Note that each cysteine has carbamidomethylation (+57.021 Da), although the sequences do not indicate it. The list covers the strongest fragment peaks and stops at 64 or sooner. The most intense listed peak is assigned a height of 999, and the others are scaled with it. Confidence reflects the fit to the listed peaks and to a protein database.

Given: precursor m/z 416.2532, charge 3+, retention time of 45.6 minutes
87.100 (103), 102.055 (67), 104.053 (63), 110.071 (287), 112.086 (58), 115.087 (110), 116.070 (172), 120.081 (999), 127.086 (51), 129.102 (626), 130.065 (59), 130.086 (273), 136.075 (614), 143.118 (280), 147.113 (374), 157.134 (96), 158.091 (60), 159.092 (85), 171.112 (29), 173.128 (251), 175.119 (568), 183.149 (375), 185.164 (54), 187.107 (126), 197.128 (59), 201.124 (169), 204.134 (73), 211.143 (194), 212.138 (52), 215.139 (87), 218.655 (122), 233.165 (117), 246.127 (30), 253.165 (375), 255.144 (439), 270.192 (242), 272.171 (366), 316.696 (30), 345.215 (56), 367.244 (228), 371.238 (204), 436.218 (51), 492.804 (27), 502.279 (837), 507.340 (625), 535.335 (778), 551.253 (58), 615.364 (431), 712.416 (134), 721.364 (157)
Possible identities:
1) LRPPAPLMVPR - very high
PTMs: none | Molecular formula: C57H99N17O12S | Mass error: -0.2 ppm | Matched intensity: 52% | Bonds covered: 8 of 10 | Measured neutral mass: 1245.738 Da
Ion assignments: immonium M 104.053, immonium R-NH3 112.086, b2-NH3^2+ 127.086, y1-NH3 158.091, y1 175.119, internal PL-CO 183.149, internal VP 197.128, internal PL 211.143, b2-NH3 253.165, y2-NH3 255.144, b2 270.192, y2 272.171, b6^2+ 316.696, b3 367.244, y3 371.238, y4 502.279, a5 507.340, b5 535.335, y5 615.364, y6 712.416

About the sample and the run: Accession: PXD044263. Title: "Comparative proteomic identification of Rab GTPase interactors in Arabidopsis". The sample is from Arabidopsis thaliana. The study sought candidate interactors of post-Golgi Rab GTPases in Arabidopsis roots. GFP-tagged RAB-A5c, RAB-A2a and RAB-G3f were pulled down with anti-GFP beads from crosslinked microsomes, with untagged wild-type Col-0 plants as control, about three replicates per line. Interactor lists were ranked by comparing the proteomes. Conditions of this sample: strain: Col-0; material: roots; treatment: naphthyl acetic acid; dose: 5 µM; time: 3 days after treatment (17 days growth); medium: 0.3x Murashige and Skoog, 1% sucrose, liquid; extract: anti-GFP co-immunoprecipitation of crosslinked microsomes. Proteolysis: trypsin. MS/MS acquired on Q Exactive.